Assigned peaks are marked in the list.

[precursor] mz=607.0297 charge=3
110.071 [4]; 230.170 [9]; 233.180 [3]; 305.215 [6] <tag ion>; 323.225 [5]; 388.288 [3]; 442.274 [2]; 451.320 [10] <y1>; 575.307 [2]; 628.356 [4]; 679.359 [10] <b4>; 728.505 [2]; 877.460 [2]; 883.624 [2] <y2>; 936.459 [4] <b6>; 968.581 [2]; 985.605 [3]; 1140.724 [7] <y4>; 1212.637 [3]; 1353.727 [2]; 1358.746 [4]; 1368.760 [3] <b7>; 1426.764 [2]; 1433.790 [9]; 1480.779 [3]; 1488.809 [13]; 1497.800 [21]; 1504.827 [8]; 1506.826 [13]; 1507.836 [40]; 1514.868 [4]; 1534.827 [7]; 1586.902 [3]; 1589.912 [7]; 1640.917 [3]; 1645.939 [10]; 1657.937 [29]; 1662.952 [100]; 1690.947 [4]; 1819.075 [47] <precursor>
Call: [TMTpro]-GTTDQEK[TMTpro]K[TMTpro] (fairly high, 90%)
Modifications: a TMTpro tag on the N-terminus, a TMTpro tag on K7 and a TMTpro tag on K8; Theoretical neutral mass: 1818.0669 Da; Explained intensity: 21%; Bonds covered: 3 of 7; Protein: Microtubule-associated protein 2 (Map2, P15146); Protein's organism: Rattus norvegicus; Precursor neutral mass: 1818.067 Da; Order not fixed by the main ion series: G1-D4, Q5-E6

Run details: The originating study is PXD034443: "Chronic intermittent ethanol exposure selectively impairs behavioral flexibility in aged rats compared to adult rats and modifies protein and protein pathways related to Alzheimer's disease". The origin of the sample is Rattus norvegicus. The sample was digested using trypsin. The peptides were measured on Q Exactive HF.